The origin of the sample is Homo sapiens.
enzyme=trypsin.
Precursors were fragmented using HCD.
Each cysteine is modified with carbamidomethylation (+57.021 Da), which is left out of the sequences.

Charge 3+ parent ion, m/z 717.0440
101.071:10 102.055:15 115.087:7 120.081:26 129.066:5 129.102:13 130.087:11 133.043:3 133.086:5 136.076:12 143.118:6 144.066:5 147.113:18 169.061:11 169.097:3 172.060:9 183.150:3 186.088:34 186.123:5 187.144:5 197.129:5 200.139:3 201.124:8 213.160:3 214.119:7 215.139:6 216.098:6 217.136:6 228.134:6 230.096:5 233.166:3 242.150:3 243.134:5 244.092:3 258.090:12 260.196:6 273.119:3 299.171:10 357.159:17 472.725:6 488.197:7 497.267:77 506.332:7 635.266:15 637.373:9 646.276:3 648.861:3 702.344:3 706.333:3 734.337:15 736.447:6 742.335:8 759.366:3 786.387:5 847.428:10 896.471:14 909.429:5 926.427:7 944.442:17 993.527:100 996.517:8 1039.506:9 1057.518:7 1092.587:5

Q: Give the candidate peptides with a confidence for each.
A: GQLGSTQSQGLVPCVMFVLK (prob. 0.99)

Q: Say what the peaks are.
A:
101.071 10 imm Q
102.055 15 none
115.087 7 none
120.081 26 imm F
129.066 5 none
129.102 13 y1-H2O
130.087 11 y1-NH3
133.043 3 imm C(cam)
133.086 5 none
136.076 12 none
143.118 6 none
144.066 5 none
147.113 18 y1
169.061 11 b2-NH3
169.097 3 none
172.060 9 none
183.150 3 none
186.088 34 b2
186.123 5 none
187.144 5 none
197.129 5 int VP
200.139 3 none
201.124 8 none
213.160 3 int LV
214.119 7 none
215.139 6 none
216.098 6 int QS
217.136 6 none
228.134 6 none
230.096 5 int PC-CO
233.166 3 none
242.150 3 int QL
243.134 5 none
244.092 3 none
258.090 12 int PC
260.196 6 y2
273.119 3 int SQG
299.171 10 b3
357.159 17 int VPC
472.725 6 none
488.197 7 int PCVM
497.267 77 y8++
506.332 7 y4
635.266 15 int PCVMF
637.373 9 y5
646.276 3 none
648.861 3 none
702.344 3 none
706.333 3 none
734.337 15 int PCVMFV
736.447 6 y6
742.335 8 b8-NH3
759.366 3 b8
786.387 5 none
847.428 10 none
896.471 14 y7
909.429 5 none
926.427 7 b10-H2O
944.442 17 b10
993.527 100 y8
996.517 8 none
1039.506 9 b11-H2O
1057.518 7 b11
1092.587 5 y9